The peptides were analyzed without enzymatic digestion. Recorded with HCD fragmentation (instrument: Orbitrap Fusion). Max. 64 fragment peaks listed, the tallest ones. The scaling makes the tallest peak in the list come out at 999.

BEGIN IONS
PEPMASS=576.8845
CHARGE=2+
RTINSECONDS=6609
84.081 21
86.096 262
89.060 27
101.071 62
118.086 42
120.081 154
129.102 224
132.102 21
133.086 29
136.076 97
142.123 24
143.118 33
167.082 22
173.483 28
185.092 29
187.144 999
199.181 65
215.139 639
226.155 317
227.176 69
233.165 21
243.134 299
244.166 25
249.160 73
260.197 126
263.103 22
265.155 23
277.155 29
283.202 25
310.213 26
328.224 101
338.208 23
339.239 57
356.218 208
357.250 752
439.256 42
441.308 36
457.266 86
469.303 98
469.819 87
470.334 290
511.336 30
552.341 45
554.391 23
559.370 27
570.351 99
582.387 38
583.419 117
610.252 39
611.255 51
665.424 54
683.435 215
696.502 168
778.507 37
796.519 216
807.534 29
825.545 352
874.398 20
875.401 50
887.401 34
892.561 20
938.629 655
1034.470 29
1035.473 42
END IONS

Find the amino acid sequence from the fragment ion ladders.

Precursor: m/z 576.8845; charge: 2+; neutral mass: 1151.754 Da.

From a start of water plus a proton (19.018), the y ions read from the C-terminal end:
y1 132.102: +113.084 = L/I
y2 260.197: +128.095 = K
y3 357.250: +97.053 = P
y4 470.334: +113.084 = L/I
y5 583.419: +113.085 = L/I
y6 696.502: +113.083 = L/I
y7 825.545: +129.043 = E
y8 938.629: +113.084 = L/I
Interval from the last y ion to the full peptide (MH+): 214.13 = possibly L/I + T

The b-ion series, read from the N-terminus, with a start of 1.007 (one proton):
b2 215.139: +214.132 = possibly L/I + T
b3 328.224: +113.085 = L/I
b4 457.266: +129.042 = E
b5 570.351: +113.085 = L/I
b6 683.435: +113.084 = L/I
b7 796.519: +113.084 = L/I
Last b -> MH+ - H2O (whole peptide): 338.23 = a gap that this step does not resolve

Putting the steps together: {214.132}LELLLPKL. This is not a full sequence. L is written for L/I.

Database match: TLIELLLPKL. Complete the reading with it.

The gap of 214.132 is TL, calculated 214.132.
Calculated mass 1151.753 Da; observed 1151.754 Da.

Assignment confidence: secure, 99%
Assigned peaks: 187.144 (a2), 357.250 (y3), 938.629 (y8), 215.139 (b2), 825.545 (y7), 226.155 (int PK), 243.134 (int IE), 470.334 (y4), 86.096 (immonium L/I), 796.519 (b7), 683.435 (b6), 356.218 (int LIE), 696.502 (y6), 260.197 (y2), 583.419 (y5), 328.224 (b3), 570.351 (b5), 469.303 (int LIEL), 469.819 (y8++), 457.266 (b4), 227.176 (int LI), 199.181 (int LI-CO), 339.239 (y3-H2O), 665.424 (b6-H2O), 552.341 (b5-H2O), 439.256 (b4-H2O), 778.507 (b7-H2O), 511.336 (b9++), 807.534 (y7-H2O), 310.213 (b3-H2O), 338.208 (int LIE-H2O), 84.081 (immonium K-NH3), 132.102 (y1)